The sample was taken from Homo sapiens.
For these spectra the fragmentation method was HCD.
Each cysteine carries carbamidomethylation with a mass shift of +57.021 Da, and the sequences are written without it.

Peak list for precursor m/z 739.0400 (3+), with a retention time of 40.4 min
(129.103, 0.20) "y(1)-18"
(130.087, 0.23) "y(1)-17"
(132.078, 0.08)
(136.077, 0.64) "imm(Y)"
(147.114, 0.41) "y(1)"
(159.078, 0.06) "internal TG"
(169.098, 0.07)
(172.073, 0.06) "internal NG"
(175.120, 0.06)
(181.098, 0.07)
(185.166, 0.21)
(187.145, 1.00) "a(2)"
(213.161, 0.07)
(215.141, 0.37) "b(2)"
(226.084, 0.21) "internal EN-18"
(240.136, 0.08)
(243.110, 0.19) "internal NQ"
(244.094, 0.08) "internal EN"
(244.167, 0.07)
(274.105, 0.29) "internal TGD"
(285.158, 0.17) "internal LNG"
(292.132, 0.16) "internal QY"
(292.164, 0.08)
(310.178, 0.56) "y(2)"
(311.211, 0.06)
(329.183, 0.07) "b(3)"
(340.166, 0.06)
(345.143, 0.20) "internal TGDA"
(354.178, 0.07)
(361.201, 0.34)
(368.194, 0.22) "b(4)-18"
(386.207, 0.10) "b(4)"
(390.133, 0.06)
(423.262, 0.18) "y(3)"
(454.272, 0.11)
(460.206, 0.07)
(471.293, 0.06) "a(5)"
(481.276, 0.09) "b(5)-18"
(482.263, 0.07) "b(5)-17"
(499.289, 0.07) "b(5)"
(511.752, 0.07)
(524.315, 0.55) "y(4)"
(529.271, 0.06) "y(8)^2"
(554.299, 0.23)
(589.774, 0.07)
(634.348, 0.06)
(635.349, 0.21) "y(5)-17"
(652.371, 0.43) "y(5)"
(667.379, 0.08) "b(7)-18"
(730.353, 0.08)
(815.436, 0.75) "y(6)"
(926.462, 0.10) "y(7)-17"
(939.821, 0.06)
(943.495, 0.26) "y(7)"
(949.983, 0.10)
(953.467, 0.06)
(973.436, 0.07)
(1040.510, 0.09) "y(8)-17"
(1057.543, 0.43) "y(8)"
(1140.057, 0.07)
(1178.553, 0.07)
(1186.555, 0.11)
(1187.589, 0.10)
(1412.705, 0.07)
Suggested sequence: TLNGLSVTGDAENQYQTLYK - 99%
Error: +8.0 ppm; Bonds covered: 12 of 19; Source protein: Receptor tyrosine-protein kinase erbB-3 (ERBB3, P21860); Observed mass: 2214.098 Da; Residues whose order the peaks leave open: T1-L2, S6-E12